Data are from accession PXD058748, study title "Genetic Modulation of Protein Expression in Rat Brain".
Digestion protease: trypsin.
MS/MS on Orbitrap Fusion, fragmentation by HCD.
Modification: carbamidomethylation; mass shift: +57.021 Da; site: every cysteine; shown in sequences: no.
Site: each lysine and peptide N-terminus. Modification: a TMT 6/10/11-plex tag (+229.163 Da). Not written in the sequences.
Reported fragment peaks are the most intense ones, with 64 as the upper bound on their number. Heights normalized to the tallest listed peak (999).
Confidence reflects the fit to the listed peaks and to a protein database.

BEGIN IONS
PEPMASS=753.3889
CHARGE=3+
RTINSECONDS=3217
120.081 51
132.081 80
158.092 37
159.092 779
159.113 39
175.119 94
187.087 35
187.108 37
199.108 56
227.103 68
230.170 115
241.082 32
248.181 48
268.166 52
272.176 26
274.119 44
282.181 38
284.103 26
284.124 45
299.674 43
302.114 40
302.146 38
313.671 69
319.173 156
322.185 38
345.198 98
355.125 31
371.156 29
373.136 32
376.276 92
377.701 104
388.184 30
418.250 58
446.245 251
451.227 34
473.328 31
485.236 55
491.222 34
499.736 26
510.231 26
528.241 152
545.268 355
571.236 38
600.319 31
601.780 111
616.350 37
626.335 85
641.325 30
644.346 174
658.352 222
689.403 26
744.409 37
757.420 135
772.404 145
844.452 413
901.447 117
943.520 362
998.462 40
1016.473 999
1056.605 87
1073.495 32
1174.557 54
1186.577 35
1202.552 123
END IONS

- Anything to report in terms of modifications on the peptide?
  No, none.

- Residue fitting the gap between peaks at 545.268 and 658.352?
  The residue matching the gap of 113.084 is leucine or isoleucine (L/I), residue mass 113.084.

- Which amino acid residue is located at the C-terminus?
  Arginine, R.

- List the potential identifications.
  1. DTPTQEDWLVSVLPEGSR	99%

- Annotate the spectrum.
  158.092 = y1-17 | 159.092 = immonium W | 159.113 = int(VS-28) | 175.119 = y1 | 187.108 = int(VS) | 199.108 = int(TP) | 227.103 = int(PE) | 230.170 = intact tag | 274.119 = int(DW-28) | 284.124 = int(PEG) | 302.114 = int(DW) | 302.146 = y3-17 | 319.173 = y3 | 345.198 = b1 | 355.125 = int(QED-18) | 371.156 = int(PEGS) | 373.136 = int(QED) | 418.250 = a2 | 446.245 = b2 | 528.241 = y5-17 | 545.268 = y5 | 571.236 = int(PTQED) | 616.350 = a4 | 626.335 = b4-18 | 641.325 = y6-17 | 644.346 = b4 | 658.352 = y6 | 744.409 = a5 | 757.420 = y7 | 772.404 = b5 | 844.452 = y8 | 901.447 = b6 | 943.520 = y9 | 998.462 = b7-18 | 1016.473 = b7 | 1056.605 = y10 | 1174.557 = a8 | 1202.552 = b8

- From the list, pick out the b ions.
  b1, b2, b4, b5, b6, b7 and b8.